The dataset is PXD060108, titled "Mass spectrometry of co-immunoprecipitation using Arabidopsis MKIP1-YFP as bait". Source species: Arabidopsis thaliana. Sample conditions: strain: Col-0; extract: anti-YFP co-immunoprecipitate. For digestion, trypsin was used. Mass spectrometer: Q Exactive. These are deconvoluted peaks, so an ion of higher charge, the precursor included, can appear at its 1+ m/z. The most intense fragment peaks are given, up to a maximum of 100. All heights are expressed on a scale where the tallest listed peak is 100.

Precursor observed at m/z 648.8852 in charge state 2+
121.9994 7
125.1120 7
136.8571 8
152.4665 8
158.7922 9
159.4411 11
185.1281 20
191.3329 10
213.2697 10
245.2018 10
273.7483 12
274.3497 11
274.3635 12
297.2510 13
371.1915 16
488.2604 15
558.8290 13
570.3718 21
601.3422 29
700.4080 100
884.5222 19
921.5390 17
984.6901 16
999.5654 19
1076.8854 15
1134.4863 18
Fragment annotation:
488.2604: y4
601.3422: y5
700.4080: y6
884.5222: y8
999.5654: y9
185.1281: b2
371.1915: int ALDA
Interpretation: LALDALVIQQGR (very high)
Mods: none; Theoretical neutral mass: 1295.7561 Da; Error: -0.2 ppm; Explained intensity: 49%; Bonds covered: 6 of 11; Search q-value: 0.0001; Stretches of unproven order: L1-A2, A5-L6, Q9-R12